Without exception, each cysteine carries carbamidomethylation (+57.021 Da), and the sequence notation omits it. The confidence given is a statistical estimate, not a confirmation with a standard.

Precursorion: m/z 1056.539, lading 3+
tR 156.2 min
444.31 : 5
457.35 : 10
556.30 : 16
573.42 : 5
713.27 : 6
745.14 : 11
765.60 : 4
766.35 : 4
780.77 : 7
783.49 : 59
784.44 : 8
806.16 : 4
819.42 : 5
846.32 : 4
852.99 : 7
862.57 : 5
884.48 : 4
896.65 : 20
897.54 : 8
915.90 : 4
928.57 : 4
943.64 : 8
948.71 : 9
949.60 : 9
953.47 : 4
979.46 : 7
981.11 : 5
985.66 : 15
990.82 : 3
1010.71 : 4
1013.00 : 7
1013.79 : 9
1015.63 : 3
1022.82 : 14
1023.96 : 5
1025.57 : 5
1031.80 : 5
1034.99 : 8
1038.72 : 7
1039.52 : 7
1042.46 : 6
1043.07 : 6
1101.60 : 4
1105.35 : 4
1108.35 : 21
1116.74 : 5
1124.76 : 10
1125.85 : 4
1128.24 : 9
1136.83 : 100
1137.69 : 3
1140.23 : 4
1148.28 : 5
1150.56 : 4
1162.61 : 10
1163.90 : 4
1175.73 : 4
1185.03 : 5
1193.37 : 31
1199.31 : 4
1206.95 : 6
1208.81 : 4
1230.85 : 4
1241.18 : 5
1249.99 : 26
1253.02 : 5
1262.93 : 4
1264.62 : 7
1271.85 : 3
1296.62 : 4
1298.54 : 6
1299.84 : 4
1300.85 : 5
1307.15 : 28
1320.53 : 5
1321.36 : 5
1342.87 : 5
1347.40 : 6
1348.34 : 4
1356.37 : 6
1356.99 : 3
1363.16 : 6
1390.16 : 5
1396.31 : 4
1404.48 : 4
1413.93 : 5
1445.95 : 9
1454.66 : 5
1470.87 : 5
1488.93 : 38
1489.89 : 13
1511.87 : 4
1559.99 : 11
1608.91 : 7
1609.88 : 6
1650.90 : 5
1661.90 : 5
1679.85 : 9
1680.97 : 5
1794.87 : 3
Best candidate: (+43.01)-GGGEIVNLLGNGSAYYAPAASLTEM(+15.99)VEAILK
Estimated confidence: good, 85%
Explained intensity: 60% | Bond coverage: 12 of 30 | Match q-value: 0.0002 | Protein: Malate dehydrogenase (mdh, P49814) | Precursor neutral mass: 3166.595 Da | Residues whose order the peaks leave open: G1-I5, N7-L8, N11-G12, S13-A14, P18-S21, L22-T23, E24-V26, E27-K31
Ions assigned: y5 (573.42), y8 +EM(+15.99)V (948.71), y10 +LT (1162.61), y14 (1488.93), y14++ (745.14), y15 +A (1559.99), y15++ (780.77), y17++ +YY (943.64), y19++ +SA (1022.82), y21++ +NG (1108.35), y22++ +G (1136.83), y23++ +L (1193.37), y25++ +NL (1307.15), y26++ +V (1356.37), b5 (457.35), b6 +V (556.30), b8 +NL (783.49), b9 +L (896.65), b12 +GNG (1124.76), b16 (1608.91), b17 +A (1679.85), y19-H2O++ (1013.79), b8-H2O (765.60), y24++ or y11 (1249.99), b15 or b29-H2O++ (1445.95), b8 iso1 (784.44), b9 iso1 (897.54), b12 iso1 (1125.85), y14 iso1 (1489.89), b16 iso1 (1609.88), b17 iso1 (1680.97)

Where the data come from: The biological source of the sample is Bacillus subtilis subsp. subtilis str. 168. Sample conditions: strain: 168 trp+; material: cells; extract: Lys-C digest; method: LTQ Orbitrap Elite, CID. The fragmentation method was CID. Low-resolution MS/MS; allow 0.5 m/z on fragment masses.